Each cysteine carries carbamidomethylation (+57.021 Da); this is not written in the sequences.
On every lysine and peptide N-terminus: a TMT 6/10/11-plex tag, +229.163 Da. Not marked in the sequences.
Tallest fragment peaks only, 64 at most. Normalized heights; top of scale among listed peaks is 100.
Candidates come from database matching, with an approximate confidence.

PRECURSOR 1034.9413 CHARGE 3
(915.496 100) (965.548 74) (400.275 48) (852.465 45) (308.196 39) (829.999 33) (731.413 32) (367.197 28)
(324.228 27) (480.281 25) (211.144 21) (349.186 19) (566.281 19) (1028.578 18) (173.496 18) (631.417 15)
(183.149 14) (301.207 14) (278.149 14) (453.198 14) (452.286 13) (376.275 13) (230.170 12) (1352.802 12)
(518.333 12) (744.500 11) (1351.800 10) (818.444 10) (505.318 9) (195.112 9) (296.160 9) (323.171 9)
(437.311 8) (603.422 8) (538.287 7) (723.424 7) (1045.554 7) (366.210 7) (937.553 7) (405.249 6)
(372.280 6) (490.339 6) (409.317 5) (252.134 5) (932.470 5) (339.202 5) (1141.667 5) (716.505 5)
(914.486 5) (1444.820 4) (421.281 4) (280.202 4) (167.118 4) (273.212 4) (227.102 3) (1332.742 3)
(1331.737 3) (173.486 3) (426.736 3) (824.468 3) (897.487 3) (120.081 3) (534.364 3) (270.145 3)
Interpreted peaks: {"376.275": "y1 +K", "505.318": "y2 +E", "731.413": "y4 +PE", "366.210": "y4 2+", "818.444": "y5 +S", "915.496": "y6 +P", "1028.578": "y7 +L", "1141.667": "y8 +L", "1351.800": "y10 +PL", "829.999": "y13 2+ +PPI", "301.207": "b1 +A", "400.275": "b2 +V", "723.424": "b5 +PPE", "852.465": "b6 +E", "965.548": "b7 +I", "1331.737": "b11", "1444.820": "b12 +I", "897.487": "y6-H2O", "273.212": "a1", "372.280": "a2", "824.468": "a6", "937.553": "a7", "167.118": "int. PP-CO", "183.149": "int. IP-CO", "195.112": "int. PP", "211.144": "int. IP", "227.102": "int. PE", "252.134": "int. PTA-H2O", "270.145": "int. PTA", "278.149": "int. PPT-H2O", "296.160": "int. PPT", "308.196": "int. IPP", "324.228": "int. IPL", "367.197": "int. PPTA", "405.249": "int. PPIP", "421.281": "int. IPPI", "437.311": "int. IPLL", "453.198": "int. PPEE", "480.281": "int. PPTAI", "518.333": "int. PPIPL", "534.364": "int. PIPLL", "566.281": "int. PPEEI", "631.417": "int. PPIPLL", "230.170": "cleaved tag", "1332.742": "b11 isotope", "1352.802": "y10 isotope"}
Peptide candidates:
1) AVPPEEIPPTAIPPIPLLLPSPEEK (99%)
Molecular formula: C141[13C]8H242N28[15N]2O40; Calculated monoisotopic mass: 3101.8034 Da; Error: -0.4 ppm; Matched intensity: 85%; Bonds covered: 15 of 24; Source protein: Titin (A0A480SN35)

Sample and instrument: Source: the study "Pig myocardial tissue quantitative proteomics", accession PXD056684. The sample is from Sus scrofa domesticus. Conditions of this sample: strain: Large White; material: myocardial tissue. Proteins were digested with trypsin. Fragmentation: HCD; instrument: Orbitrap Fusion.